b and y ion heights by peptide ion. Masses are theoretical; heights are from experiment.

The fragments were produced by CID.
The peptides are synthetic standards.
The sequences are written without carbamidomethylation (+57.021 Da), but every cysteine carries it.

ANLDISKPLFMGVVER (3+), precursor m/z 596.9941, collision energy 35
186.09: 7 = b_2
280.16: 1 = y_5^2
299.17: 8 = b_3
304.16: 2 = y_2
345.68: 6 = y_6^2
403.23: 13 = y_3
414.20: 8 = b_4
419.22: 4 = y_7^2
502.30: 7 = y_4
524.29: 8 = y_9^2
527.28: 17 = b_5
550.31: 3 = b_10^2
559.32: 36 = y_5
588.33: 11 = y_10^2
614.31: 6 = b_6
615.83: 5 = b_11^2
631.85: 62 = y_11^2
644.34: 4 = b_12^2
688.39: 43 = y_12^2
690.36: 11 = y_6
693.88: 5 = b_13^2
742.41: 3 = b_7
743.41: 4 = b_14^2
745.91: 100 = y_13^2
802.45: 81 = y_14^2
837.43: 4 = y_7
952.55: 2 = b_9
1047.57: 2 = y_9
1099.61: 6 = b_10

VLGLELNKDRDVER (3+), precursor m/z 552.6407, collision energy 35
213.16: 3 = b_2
270.18: 1 = b_3
337.68: 2 = y_5^2
403.23: 2 = y_3
516.27: 1 = y_8^2
572.81: 5 = y_9^2
627.35: 2 = b_11^2
637.33: 11 = y_10^2
674.36: 1 = y_5
693.87: 3 = y_11^2
722.38: 100 = y_12^2
741.40: 1 = b_13^2
778.92: 11 = y_13^2

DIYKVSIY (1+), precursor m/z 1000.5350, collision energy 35
392.18: 7 = b_3
520.28: 14 = b_4
609.36: 8 = y_5
619.34: 64 = b_5
706.38: 27 = b_6
772.42: 9 = y_6
819.46: 100 = b_7
885.51: 5 = y_7

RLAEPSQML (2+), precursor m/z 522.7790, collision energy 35
263.14: 14 = y_2
341.23: 4 = b_3
391.20: 9 = y_3
457.23: 100 = b_8^2
470.27: 28 = b_4
478.23: 3 = y_4
575.29: 22 = y_5
654.36: 3 = b_6
704.33: 3 = y_6
782.42: 36 = b_7
913.46: 9 = b_8